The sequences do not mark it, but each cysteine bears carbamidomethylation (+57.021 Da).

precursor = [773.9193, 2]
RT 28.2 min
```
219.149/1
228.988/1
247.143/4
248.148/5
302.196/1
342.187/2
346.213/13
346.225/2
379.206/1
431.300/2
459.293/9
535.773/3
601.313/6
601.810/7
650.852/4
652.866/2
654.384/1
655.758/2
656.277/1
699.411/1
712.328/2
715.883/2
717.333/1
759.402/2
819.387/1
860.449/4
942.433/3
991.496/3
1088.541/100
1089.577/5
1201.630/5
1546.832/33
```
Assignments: 759.402 -> y7, 860.449 -> y8, 991.496 -> y9, 1088.541 -> y10, 1201.630 -> y11, 601.313 -> y11++, 650.852 -> y12++, 247.143 -> b2, 346.213 -> b3, 459.293 -> b4, 535.773 -> y10-H2O++, 715.883 -> y13-NH3++, 219.149 -> a2, 431.300 -> a4, 1546.832 -> parent, 342.187 -> internal IPM, 601.810 -> y11++ isotope
Putative peptide: VFVIPMTTSTSHVK (high, 90%)
Modifications: none
Precursor error: +1.0 ppm
Explained intensity: 87%
Measured neutral mass: 1545.824 Da

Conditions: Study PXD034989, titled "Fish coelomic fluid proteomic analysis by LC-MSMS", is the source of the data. Experimental condition: organism: Oncorhynchus mykiss. Digestion of the proteins employed trypsin. Data acquired on timsTOF Pro.